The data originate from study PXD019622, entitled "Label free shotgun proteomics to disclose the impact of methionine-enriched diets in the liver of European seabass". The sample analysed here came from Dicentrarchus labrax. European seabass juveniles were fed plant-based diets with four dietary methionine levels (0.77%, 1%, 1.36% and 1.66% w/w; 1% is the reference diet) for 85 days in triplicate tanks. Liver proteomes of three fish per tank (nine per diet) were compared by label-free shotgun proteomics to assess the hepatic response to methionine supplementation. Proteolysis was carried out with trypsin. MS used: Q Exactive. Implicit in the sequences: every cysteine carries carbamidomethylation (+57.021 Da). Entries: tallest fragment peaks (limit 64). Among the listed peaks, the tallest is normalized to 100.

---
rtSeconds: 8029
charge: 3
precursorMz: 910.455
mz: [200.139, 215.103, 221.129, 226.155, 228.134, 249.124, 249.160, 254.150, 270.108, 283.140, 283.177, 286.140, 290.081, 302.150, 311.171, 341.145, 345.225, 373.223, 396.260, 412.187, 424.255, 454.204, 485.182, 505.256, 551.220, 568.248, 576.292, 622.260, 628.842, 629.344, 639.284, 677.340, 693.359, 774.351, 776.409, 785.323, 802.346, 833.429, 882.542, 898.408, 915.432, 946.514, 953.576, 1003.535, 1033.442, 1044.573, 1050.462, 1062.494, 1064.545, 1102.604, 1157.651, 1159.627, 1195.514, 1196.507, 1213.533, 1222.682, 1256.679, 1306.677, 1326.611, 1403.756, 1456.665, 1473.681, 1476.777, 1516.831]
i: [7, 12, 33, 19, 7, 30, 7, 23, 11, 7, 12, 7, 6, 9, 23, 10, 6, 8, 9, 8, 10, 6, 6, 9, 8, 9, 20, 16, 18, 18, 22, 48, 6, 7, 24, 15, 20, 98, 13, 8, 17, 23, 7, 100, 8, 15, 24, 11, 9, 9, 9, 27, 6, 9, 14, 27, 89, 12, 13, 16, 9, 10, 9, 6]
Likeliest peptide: TFYPGQGNNAYIFPGVGLGVTACAVR (prob. 99%)
Modified residues: only the fixed ones | Molecular formula: C124H185N33O35S | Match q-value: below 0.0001 | Organism: Dicentrarchus labrax | Precursor neutral mass: 2728.343 Da | Stretches of unproven order: T1-F2, P4-A10, A24-R26
Matched peaks: y3 (345.23); y4 (505.26); y5 (576.29); y6 (677.34); y7 (776.41); y8 (833.43); y9 (946.51); y10 (1003.54); y11 (1102.60); y12 (1159.63); y13 (1256.68); y13++ (628.84); y14 (1403.76); y15 (1516.83); b2 (249.12); b3 (412.19); b10 (1050.46); b11 (1213.53); b12 (1326.61); b13 (1473.68); b10-NH3 (1033.44); b11-H2O (1195.51); b11-NH3 (1196.51); b13-NH3 (1456.67); a2 (221.13); internal GLG (228.13); internal PGV (254.15); internal PGQ (283.14); internal FPG (302.15); internal PGVG (311.17); internal PGVGL (424.26); internal PGQGN (454.20); internal PGQGNN (568.25); y13++ isotope (629.34)